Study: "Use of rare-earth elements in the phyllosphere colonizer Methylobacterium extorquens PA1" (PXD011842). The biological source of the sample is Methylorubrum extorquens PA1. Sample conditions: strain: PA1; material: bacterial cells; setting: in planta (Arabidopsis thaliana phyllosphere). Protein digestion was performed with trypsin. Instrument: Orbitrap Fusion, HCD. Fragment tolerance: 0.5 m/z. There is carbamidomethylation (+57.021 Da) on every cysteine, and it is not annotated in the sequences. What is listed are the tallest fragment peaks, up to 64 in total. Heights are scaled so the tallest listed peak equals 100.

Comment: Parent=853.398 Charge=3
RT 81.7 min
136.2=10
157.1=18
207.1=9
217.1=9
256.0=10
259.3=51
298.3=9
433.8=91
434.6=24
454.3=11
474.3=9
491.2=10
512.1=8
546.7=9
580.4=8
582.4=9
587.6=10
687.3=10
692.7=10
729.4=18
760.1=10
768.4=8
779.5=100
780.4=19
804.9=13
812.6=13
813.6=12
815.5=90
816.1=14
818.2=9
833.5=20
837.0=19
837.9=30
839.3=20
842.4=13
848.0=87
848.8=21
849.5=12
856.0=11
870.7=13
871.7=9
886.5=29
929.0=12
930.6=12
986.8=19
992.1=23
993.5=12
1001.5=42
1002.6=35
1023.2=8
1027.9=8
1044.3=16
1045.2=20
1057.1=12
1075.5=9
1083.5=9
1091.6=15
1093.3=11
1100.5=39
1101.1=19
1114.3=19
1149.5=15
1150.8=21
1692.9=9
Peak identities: {"259.3": "y4^2", "433.8": "y7^2 +AYD", "491.2": "y8^2 +D", "779.5": "y14^2", "837.0": "y15^2 +D", "986.8": "y18^2 +IAD", "1044.3": "y19^2 +D", "815.5": "y22^3 +TVR", "217.1": "b2 +DT", "886.5": "b8", "1001.5": "b9 +D", "1100.5": "b10 +V", "1692.9": "b16", "1149.5": "b21^2", "157.1": "y1-H2O", "849.5": "y7-NH3", "454.3": "b4-H2O", "1083.5": "b10-NH3", "837.9": "b16-H2O^2", "136.2": "immonium Y"}
First choice: DTVRDIADDVGGYAEDAYDRVSR (0.90)
Mods: none
Chemical formula: C106H164N32O42
Monoisotopic mass: 2557.1681 Da
Measured neutral mass: 2557.172 Da
Order not fixed by the main ion series: V3-R4, I6-D8, G11-E15, A17-D19, R20-V21, S22-R23